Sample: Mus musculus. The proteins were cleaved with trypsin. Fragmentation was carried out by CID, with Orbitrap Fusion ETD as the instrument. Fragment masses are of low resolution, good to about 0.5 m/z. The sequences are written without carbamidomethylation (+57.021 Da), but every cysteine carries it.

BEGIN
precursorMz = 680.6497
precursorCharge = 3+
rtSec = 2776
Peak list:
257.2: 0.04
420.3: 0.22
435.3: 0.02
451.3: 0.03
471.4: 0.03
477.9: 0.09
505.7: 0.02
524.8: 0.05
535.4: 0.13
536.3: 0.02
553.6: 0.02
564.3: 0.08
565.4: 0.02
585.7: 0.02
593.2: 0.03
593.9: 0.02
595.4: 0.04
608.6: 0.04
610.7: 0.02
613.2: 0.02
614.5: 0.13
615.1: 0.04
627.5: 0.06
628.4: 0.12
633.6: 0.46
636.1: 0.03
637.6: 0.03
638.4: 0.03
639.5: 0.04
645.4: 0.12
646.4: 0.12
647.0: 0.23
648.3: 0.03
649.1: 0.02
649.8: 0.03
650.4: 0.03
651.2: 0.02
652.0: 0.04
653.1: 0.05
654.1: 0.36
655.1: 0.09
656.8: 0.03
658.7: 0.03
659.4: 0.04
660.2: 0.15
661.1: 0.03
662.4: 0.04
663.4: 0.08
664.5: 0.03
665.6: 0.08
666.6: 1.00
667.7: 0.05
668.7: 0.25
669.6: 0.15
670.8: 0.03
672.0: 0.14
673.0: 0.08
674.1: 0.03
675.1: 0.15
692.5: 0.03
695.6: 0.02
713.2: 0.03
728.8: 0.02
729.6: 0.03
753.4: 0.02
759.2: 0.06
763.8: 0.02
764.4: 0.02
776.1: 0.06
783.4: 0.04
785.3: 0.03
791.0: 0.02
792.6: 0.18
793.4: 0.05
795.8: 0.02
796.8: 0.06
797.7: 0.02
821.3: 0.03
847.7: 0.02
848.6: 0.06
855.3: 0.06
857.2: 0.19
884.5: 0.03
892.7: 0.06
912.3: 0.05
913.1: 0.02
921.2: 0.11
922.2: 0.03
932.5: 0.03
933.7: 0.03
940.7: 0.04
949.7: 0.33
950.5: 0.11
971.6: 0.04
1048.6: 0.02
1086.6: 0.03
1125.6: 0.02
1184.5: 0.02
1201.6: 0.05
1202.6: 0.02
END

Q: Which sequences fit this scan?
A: [Carbamyl]-VGGAEGTKLDDDFKEMER 85%

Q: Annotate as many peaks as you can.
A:
435.3	y3
564.3	y4
692.5	y5
792.6	y13^2
857.2	y14^2
921.2	y16^2
614.5	y16^3
949.7	y17^2
633.6	y17^3
257.2	b3
971.6	b10
1086.6	b11
1201.6	b12
666.6	b13-NH3^2
477.9	y7^2 or b10-NH3^2
565.4	y4 isotope
1202.6	b12 isotope

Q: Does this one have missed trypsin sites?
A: Uncut after K8 and K14; total 2.